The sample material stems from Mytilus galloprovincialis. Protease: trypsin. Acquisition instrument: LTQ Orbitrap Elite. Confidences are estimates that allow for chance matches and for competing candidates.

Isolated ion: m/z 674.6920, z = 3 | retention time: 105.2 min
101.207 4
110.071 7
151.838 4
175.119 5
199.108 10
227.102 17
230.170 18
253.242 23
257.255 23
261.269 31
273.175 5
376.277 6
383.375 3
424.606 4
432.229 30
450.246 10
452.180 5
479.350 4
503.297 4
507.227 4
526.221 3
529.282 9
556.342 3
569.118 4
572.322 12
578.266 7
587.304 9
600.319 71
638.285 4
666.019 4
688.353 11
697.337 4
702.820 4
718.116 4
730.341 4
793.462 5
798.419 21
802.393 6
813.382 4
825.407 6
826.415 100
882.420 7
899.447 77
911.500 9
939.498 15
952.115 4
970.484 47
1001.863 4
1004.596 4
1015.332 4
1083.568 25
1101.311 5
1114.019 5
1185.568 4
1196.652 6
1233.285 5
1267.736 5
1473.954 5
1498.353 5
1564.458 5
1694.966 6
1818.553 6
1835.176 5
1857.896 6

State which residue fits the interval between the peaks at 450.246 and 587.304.
The residue matching the gap of 137.058 is histidine (H), residue mass 137.059.

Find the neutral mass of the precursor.
Using (m/z − 1.00728) × 3, the mass is 2021.054 Da.

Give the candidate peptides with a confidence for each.
[TMT6plex]-SDPAPEIIAPNTHGAFR, probability 0.99

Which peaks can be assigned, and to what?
{"175.119": "y1", "450.246": "y4", "587.304": "y5", "688.353": "y6", "802.393": "y7", "899.447": "y8", "970.484": "y9", "1083.568": "y10", "1196.652": "y11", "432.229": "b2", "529.282": "b3", "600.319": "b4", "826.415": "b6", "939.498": "b7", "882.420": "y8-NH3", "572.322": "a4", "798.419": "a6", "911.500": "a7", "199.108": "internal PE-CO", "227.102": "internal PE", "507.227": "internal PNTHG", "578.266": "internal PNTHGA", "110.071": "imm(H)", "230.170": "cleaved tag"}

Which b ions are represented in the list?
b2, b3, b4, b6 and b7.

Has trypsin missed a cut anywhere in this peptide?
The peptide contains none.

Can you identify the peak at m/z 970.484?
At m/z 970.484 the ion is y9, which denotes the last 9 residues (APNTHGAFR), charge 1+.

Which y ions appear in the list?
y1, y4, y5, y6, y7, y8, y9, y10 and y11.